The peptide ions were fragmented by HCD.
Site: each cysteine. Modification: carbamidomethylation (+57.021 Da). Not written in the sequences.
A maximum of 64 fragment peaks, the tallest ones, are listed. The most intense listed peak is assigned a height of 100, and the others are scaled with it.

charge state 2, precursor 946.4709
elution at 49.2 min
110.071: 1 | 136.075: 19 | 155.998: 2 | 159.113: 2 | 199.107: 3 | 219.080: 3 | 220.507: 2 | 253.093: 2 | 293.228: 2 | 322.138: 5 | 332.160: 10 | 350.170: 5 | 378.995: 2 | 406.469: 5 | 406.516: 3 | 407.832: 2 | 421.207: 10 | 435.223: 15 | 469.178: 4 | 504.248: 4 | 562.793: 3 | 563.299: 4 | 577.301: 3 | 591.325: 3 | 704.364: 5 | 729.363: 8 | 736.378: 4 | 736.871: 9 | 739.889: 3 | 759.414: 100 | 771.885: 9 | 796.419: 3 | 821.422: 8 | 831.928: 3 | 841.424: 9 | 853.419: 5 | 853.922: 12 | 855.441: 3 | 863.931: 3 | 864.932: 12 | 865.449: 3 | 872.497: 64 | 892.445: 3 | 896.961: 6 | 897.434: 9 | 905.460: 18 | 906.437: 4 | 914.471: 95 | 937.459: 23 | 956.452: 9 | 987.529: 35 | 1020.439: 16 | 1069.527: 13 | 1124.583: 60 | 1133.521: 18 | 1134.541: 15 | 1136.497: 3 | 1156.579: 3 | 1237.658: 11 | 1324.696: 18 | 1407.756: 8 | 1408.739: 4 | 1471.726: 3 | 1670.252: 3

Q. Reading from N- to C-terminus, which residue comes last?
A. Phenylalanine (F).

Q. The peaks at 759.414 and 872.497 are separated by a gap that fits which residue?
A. Difference 113.083, in line with leucine or isoleucine (L/I) (residue mass 113.084).

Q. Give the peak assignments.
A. y4 = 435.223 | y5 +R = 591.325 | y7 +PA = 759.414 | y8 +L = 872.497 | y9 +D = 987.529 | y10 +H = 1124.583 | y10++ = 562.793 | y11 +L = 1237.658 | y12 +S = 1324.696 | y13 +M(+15.99) = 1471.726 | y14++ +A = 771.885 | y15++ +Y = 853.419 | b3 +VSY = 350.170 | b4 +A = 421.207 | b9 = 1020.439 | b10 +L = 1133.521 | b13++ +PAR = 729.363 | b16++ +PTA = 863.931 | y14-CH4SO++ = 739.889 | y15-CH4SO++ = 821.422 | b3-H2O = 332.160 | b5-CH4SO = 504.248 | b7-CH4SO = 704.364 | b9-CH4SO = 956.452 | b10-CH4SO = 1069.527 | a2 = 159.113 | parent-CH4SO++ = 914.471 | parent-H2O++ = 937.459 | internal PT = 199.107 | internal AM(+15.99) = 219.080 | internal HD = 253.093 | internal SYA = 322.138 | internal SYAM(+15.99) = 469.178 | Imm-H = 110.071 | Imm-Y = 136.075

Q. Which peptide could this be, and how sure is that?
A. {"VSYAM(+15.99)SLHDLPARPTAF": 0.99}

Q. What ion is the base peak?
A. The signal at m/z 759.414 is annotated y7: the last 7 residues (PARPTAF), charge 1+.

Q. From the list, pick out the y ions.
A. y4, y5, y7, y8, y9, y10, y11, y12, y13, y14 and y15.

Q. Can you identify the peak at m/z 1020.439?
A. The signal at m/z 1020.439 is annotated b9: the first 9 residues (VSYAMSLHD), charge 1+.

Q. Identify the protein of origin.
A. Transmembrane and coiled-coil domains protein 2 (TMCC2, O75069), residues 132 to 148.